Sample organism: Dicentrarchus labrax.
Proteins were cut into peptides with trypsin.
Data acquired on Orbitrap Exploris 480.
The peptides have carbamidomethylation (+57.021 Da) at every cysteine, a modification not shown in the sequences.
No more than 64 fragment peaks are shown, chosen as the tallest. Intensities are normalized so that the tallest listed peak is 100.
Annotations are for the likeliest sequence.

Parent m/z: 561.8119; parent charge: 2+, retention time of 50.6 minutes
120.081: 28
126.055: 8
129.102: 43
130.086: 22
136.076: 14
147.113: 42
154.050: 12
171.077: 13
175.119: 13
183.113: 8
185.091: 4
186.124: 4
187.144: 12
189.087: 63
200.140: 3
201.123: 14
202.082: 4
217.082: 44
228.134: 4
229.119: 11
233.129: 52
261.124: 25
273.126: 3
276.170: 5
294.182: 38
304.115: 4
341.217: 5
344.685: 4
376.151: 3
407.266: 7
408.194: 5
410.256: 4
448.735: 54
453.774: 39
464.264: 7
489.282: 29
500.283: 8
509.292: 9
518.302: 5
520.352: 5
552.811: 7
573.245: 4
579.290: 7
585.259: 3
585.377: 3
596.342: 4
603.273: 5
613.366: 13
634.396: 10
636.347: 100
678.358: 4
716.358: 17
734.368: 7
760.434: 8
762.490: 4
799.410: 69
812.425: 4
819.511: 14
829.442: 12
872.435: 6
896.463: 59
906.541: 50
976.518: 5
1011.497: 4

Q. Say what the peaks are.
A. {"y1 +K": 147.113, "y2 +F": 294.182, "y3 +L": 407.266, "y4 +L": 520.352, "y5 +N": 634.396, "y6 +K": 762.490, "y7 +G": 819.511, "y7(2+)": 410.256, "y8 +S": 906.541, "y8(2+)": 453.774, "y9(2+) +E": 518.302, "b2 +SE": 217.082, "b3 +S": 304.115, "b6 +GKN": 603.273, "b7 +L": 716.358, "b8 +L": 829.442, "b9 +F": 976.518, "y1-H2O": 129.102, "y1-NH3": 130.086, "y2-H2O": 276.170, "y9-H2O(2+)": 509.292, "b6-H2O": 585.259, "b8-NH3": 812.425, "a2": 189.087, "precursor-H2O(2+)": 552.811, "GK internal": 186.124, "NL-CO internal": 200.140, "NL internal": 228.134, "NLL internal": 341.217, "immonium F": 120.081}

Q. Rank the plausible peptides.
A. SESGKNLLFK (99%)